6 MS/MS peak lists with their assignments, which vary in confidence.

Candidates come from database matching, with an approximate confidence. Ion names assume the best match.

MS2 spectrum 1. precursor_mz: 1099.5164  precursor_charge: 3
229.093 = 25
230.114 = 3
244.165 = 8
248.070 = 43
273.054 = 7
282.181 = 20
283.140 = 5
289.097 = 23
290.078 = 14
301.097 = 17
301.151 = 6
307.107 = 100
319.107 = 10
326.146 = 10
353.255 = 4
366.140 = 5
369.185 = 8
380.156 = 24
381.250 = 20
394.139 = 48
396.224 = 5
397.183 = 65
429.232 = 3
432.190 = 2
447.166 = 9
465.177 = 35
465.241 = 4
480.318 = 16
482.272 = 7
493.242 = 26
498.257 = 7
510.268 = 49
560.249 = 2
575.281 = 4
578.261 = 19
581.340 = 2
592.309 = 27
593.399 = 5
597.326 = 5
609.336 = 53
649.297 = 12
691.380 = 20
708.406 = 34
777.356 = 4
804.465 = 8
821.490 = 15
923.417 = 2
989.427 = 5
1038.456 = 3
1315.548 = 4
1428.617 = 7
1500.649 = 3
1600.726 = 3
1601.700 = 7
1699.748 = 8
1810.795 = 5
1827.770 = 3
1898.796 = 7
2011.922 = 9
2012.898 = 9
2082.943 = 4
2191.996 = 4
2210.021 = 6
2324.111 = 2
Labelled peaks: 307.107 is y2 +C(+57.02)Q, 394.139 is y3 +S, 465.177 is y4 +A, 578.261 is y5 +L, 649.297 is y6 +A, 777.356 is y7 +Q, 1500.649 is y14, 229.093 is b2 +NN, 326.146 is b3 +P, 397.183 is b4 +A, 510.268 is b5 +I, 609.336 is b6 +V, 708.406 is b7 +V, 821.490 is b8 +I, 289.097 is y2-H2O, 290.078 is y2-NH3, 447.166 is y4-H2O, 560.249 is y5-H2O, 989.427 is y10-NH3, 380.156 is b4-NH3, 493.242 is b5-NH3, 592.309 is b6-NH3, 691.380 is b7-NH3, 804.465 is b8-NH3, 482.272 is a5, 581.340 is a6, 230.114 is internal TQ, 248.070 is internal SC(+57.02), 282.181 is internal PAI, 283.140 is internal NPA, 301.097 is internal ASC(+57.02)-H2O, 301.151 is internal ATQ, 319.107 is internal ASC(+57.02), 381.250 is internal PAIV, 396.224 is internal NPAI, 432.190 is internal LASC(+57.02), 480.318 is internal PAIVV, 593.399 is internal PAIVVI
Sequence: NNPAIVVIGNNGQINYDHQNDGATQALASC(+57.02)Q (prob. 90%)
Modifications: carbamidomethylation on C30; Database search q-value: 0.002; Protein match: Protein ERGIC-53 (Lman1, Q9D0F3); Specificity: one end was not made by the enzyme

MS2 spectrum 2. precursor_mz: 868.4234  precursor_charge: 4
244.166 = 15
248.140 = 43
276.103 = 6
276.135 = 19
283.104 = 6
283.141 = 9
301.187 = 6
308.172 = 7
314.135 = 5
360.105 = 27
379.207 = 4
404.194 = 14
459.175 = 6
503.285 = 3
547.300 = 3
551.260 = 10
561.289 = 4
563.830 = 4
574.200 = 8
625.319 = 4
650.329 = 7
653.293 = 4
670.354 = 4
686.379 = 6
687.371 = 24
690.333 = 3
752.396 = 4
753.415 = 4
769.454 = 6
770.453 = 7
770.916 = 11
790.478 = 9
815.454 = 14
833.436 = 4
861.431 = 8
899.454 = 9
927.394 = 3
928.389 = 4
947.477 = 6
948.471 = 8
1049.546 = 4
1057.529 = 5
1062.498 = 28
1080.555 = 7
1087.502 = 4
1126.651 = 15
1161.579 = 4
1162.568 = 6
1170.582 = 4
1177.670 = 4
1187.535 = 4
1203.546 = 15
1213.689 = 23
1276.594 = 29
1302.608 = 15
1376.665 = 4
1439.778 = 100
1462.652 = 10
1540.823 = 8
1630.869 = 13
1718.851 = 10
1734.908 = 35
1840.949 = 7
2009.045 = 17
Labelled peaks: 503.285 is y5, 687.371 is y7 +PS, 815.454 is y8 +K, 1126.651 is y11 +PTI, 563.830 is y11^2+, 1213.689 is y12 +S, 1439.778 is y14 +PE, 1540.823 is y15 +T, 770.916 is y15^2+, 1840.949 is y17 +NW, 2009.045 is y19 +PA, 670.354 is y19^3+, 276.135 is b2 +(+57.02)-AF, 404.194 is b3 +Q, 551.260 is b4 +F, 650.329 is b5 +V, 1203.546 is b10, 1302.608 is b11 +V, 1462.652 is b12 +C(+57.02), 947.477 is y18-H2O^2+, 248.140 is a2, 283.141 is internal PAN, 314.135 is internal PES, 625.319 is internal PESPTI
Sequence: (+57.02)-AFQFVETHGEVC(+57.02)PANWTPESPTIKPSPTASK (prob. 65%)

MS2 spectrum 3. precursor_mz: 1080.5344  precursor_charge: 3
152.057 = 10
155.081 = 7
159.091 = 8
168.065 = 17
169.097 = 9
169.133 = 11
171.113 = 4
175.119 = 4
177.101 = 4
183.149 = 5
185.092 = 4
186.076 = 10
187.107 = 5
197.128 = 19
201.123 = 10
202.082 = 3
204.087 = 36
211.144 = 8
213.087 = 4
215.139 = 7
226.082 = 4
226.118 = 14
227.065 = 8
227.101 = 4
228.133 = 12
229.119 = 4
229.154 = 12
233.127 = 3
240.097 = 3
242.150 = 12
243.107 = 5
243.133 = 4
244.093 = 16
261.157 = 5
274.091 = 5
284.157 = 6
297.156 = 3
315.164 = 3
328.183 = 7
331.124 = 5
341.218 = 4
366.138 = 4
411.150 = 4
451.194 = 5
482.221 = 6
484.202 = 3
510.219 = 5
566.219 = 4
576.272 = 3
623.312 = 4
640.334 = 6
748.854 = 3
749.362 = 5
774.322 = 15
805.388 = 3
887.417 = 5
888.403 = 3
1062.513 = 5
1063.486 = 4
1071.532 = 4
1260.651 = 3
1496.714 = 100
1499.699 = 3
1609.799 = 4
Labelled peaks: 451.194 is y4, 566.219 is y5 +D, 774.322 is y7 +HA, 887.417 is y8 +L, 1071.532 is y10 +AL, 1496.714 is y14, 748.854 is y14^2+, 1609.799 is y15 +I, 805.388 is y15^2+, 244.093 is b2 +QD, 331.124 is b3 +S, 640.334 is b6 +PVI, 187.107 is y2-NH3, 226.082 is b2-H2O, 227.065 is b2-NH3, 411.150 is b4-NH3, 510.219 is b5-NH3, 623.312 is b6-NH3, 297.156 is internal PQA, 749.362 is y14^2+ 13C
Sequence: QDSPVIFEASVDLVQ(+0.98)IPQAEALLHADC(+57.02)SGK picked at isotope +1 (prob. 75%); else QDSPVIFEASVDLVQIPQAEALLHADC(+57.02)SGK picked at isotope +2 (prob. 15%)
Either deamidation, or the instrument picked a heavier isotope.
Protein match: Tapasin-related protein (Tapbpl, Q8VD31)

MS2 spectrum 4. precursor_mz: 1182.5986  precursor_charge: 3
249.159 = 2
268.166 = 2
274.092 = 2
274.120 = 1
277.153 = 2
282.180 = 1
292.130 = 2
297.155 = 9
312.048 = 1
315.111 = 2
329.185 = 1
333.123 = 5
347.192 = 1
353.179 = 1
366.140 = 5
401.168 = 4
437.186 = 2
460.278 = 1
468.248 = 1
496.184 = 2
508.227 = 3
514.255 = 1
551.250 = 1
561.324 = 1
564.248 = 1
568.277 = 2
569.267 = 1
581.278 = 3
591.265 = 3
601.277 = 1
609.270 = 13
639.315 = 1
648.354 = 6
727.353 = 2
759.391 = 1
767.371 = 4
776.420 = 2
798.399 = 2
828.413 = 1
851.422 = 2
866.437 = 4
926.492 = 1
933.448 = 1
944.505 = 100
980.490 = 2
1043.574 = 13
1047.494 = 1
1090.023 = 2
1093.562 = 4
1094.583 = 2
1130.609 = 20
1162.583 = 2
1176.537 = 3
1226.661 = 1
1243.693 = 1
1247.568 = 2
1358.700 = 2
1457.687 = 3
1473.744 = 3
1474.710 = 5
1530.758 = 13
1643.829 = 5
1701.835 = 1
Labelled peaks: 347.192 is y3 +EAK, 460.278 is y4 +L, 561.324 is y5 +T, 648.354 is y6 +S, 776.420 is y7 +Q, 944.505 is y9 +PA, 1043.574 is y10 +V, 1130.609 is y11 +S, 1243.693 is y12 +L, 1358.700 is y13 +D, 1473.744 is y14 +D, 1530.758 is y15 +G, 1643.829 is y16 +L, 277.153 is b2 +YI, 437.186 is b3 +C(+57.02), 508.227 is b4 +A, 609.270 is b5 +T, 933.448 is b8 +PLN, 1047.494 is b9 +N, 1176.537 is b10 +E, 1247.568 is b11 +A, 1474.710 is b13 +QV, 1701.835 is b15 +NL, 329.185 is y3-H2O, 759.391 is y7-NH3, 926.492 is y9-H2O, 1226.661 is y12-NH3, 591.265 is b5-H2O, 1457.687 is b13-NH3, 249.159 is a2, 581.278 is a5, 268.166 is internal VPA, 274.120 is internal IC(+57.02), 297.155 is internal PAQ, 315.111 is internal C(+57.02)AT-H2O, 333.123 is internal C(+57.02)AT, 401.168 is internal LGDD, 568.277 is internal PLNNE
Sequence: YIC(+57.02)ATPLNNEAQVNLSLLGDDLSVPAQSTLEAK picked at isotope +1 (prob. 99%)
Modifications: carbamidomethylation on C3; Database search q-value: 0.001; Protein match: A-kinase anchor protein SPHKAP (Sphkap, Q6NSW3)

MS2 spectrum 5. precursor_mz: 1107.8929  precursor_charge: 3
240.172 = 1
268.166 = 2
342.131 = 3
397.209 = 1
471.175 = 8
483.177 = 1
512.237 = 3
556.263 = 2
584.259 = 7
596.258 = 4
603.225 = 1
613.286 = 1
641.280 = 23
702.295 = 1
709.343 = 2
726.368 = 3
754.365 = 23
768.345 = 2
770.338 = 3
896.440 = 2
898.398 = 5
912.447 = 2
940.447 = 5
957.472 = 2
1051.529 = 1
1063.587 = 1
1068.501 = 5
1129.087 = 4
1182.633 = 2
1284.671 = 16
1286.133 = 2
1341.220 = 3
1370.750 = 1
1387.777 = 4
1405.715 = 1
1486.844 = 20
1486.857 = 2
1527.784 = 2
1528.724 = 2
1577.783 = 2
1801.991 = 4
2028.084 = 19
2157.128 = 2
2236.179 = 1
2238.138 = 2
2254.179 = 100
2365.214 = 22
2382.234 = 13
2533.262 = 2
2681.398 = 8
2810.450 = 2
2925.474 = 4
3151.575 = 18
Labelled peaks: 1063.587 is y9, 1387.777 is y12 +PAR, 1486.844 is y13 +V, 1801.991 is y16 +SLD, 2028.084 is y18 +PE, 2157.128 is y19 +E, 2254.179 is y20 +P, 2382.234 is y21 +Q, 1284.671 is y22^2+ +W, 2681.398 is y23 +I, 2810.450 is y24 +E, 1405.715 is y24^2+, 2925.474 is y25 +D, 3151.575 is y27 +PE, 268.166 is b2 +(+57.02)-IP, 397.209 is b3 +E, 512.237 is b4 +D, 641.280 is b5 +E, 754.365 is b6 +I, 940.447 is b7 +W, 1068.501 is b8 +Q, 1370.750 is y12-NH3, 2236.179 is y20-H2O, 2365.214 is y21-NH3, 240.172 is a2, 613.286 is a5, 726.368 is a6, 912.447 is a7, 342.131 is internal PED, 471.175 is internal PEDE, 584.259 is internal PEDEI, 770.338 is internal PEDEIW
Sequence: (+57.02)-IPEDEIWQPEPESLDVPARPITSTFLER (prob. 90%)
Modifications: carbamidomethylation on the N-terminus; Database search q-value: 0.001; Protein match: Amine oxidase [flavin-containing] B (Maob, Q8BW75)

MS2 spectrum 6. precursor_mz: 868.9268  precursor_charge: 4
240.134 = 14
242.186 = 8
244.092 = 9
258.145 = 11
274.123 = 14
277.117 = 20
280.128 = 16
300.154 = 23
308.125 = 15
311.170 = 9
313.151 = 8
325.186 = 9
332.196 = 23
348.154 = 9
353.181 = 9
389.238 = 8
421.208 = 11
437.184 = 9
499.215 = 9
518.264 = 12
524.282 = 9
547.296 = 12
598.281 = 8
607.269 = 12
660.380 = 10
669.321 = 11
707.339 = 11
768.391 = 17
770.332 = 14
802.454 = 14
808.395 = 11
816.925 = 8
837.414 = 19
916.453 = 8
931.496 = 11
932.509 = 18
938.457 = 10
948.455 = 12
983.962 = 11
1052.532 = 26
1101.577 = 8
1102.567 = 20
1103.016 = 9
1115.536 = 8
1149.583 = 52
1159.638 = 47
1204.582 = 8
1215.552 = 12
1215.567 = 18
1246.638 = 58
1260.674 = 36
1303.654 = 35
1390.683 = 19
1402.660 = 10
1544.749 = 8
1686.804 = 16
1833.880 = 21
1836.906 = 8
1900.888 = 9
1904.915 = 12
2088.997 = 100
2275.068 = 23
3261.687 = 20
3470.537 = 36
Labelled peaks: 1052.532 is y9, 1149.583 is y10 +P, 1246.638 is y11 +P, 1303.654 is y12 +G, 1390.683 is y13 +S, 1836.906 is y17, 308.125 is b2 +(+57.02)-SY, 421.208 is b3 +I, 607.269 is b5 +EG, 770.332 is b6 +Y, 938.457 is y8-NH3, 948.455 is b8-H2O, 280.128 is a2, 240.134 is internal AVS-H2O, 258.145 is internal AVS, 300.154 is internal IEG, 313.151 is internal PSQ, 348.154 is internal FEA, 499.215 is internal PSQAD, 598.281 is internal PSQADV
Sequence: (+57.02)-SYIEGYVPSQADVAVFEAVSGPPPADLC(+57.02)HALR (prob. 40%)

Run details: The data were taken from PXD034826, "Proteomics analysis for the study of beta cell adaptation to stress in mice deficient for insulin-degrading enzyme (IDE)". organism=Mus musculus. Protease: trypsin. The experiment used timsTOF as its mass spectrometer. Fragment m/z values are singly charged equivalents where a charge could be assigned, and as recorded otherwise.